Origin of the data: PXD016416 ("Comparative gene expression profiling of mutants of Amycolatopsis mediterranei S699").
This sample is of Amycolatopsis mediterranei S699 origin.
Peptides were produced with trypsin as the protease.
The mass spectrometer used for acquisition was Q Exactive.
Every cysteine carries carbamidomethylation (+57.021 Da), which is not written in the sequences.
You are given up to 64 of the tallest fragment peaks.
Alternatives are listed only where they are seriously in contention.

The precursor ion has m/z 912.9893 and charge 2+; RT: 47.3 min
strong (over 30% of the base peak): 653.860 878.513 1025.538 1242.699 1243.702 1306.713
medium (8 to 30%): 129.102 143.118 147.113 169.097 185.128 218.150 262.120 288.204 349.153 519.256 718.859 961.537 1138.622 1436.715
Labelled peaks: 147.113 y1 +K | 218.150 y2 +A | 878.513 y8 | 1025.538 y9 +M(+15.99) | 1138.622 y10 +I | 1306.713 y12 +PA | 653.860 y12^2 | 519.256 b5 | 129.102 y1-18 | 143.118 a2 | 169.097 internal PA | 185.128 internal AI | 262.120 internal FN
Possible sequences: {"GLFNSPAIM(+15.99)PAHILEAK": 0.90}
Formula: C83H133N21O23S
Error: +2.0 ppm
Share of listed intensity explained: 65%
Protein match: Dipeptide/oligopeptide ABC transporter periplasmic protein (RAM_41245, A0A9R0P5V1)
Protein positions: 198-214
Species: Amycolatopsis mediterranei
Neutral mass: 1823.964 Da